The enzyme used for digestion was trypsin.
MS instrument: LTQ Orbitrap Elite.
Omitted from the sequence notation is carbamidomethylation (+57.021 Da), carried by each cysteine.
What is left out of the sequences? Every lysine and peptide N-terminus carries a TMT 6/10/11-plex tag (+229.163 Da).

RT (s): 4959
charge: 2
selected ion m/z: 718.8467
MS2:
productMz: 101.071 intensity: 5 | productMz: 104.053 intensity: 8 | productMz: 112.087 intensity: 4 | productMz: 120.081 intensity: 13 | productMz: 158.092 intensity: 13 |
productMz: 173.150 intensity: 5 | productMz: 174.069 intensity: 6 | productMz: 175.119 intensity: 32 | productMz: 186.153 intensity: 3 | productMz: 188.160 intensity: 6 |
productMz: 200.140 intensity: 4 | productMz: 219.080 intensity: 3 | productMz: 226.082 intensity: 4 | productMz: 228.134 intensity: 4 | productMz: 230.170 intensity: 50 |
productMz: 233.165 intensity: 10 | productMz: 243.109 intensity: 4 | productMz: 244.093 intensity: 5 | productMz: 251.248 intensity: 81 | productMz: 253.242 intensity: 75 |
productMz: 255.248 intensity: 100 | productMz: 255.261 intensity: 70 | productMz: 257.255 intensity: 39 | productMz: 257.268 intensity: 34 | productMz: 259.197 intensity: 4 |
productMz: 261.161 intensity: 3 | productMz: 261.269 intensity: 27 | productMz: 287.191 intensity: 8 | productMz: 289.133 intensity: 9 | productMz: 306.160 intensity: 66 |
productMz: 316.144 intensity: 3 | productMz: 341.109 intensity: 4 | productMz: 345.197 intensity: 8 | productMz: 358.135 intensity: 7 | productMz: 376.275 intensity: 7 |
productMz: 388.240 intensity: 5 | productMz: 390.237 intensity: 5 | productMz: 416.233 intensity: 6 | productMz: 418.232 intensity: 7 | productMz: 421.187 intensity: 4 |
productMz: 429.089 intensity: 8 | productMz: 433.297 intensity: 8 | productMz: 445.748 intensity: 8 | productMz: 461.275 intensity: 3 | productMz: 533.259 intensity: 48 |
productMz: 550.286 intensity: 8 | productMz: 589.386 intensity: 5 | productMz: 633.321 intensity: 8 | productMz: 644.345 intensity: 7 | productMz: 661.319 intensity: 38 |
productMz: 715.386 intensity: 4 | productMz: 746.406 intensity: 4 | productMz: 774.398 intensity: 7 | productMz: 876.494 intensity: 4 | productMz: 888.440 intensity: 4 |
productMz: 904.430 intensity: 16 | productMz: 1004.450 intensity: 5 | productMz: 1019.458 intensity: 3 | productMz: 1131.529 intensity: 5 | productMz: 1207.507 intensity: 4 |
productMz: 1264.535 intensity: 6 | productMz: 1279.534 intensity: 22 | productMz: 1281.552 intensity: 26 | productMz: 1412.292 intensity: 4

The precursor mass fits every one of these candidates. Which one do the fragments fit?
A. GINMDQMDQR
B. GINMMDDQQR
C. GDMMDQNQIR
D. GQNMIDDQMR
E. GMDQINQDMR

E, which is GMDQINQDMR. b and y ions with a match: 3 for A, 2 for B, 4 for C, 5 for D and 12 for E.

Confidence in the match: 99%
Peaks accounted for: y1 +R at 175.119 | y2 +M at 306.160 | y3 +D at 421.187 | y7 at 904.430 | y8 +D at 1019.458 | b1 +G at 287.191 | b2 +M at 418.232 | b3 +D at 533.259 | b4 +Q at 661.319 | b5 +I at 774.398 | b6 +N at 888.440 | b8 +QD at 1131.529 | y1-NH3 at 158.092 | y2-NH3 at 289.133 | a1 at 259.197 | a2 at 390.237 | a4 at 633.321 | a5 at 746.406 | internal NQD at 358.135 | immonium Q at 101.071 | immonium M at 104.053 | immonium R-NH3 at 112.087 | intact tag at 230.170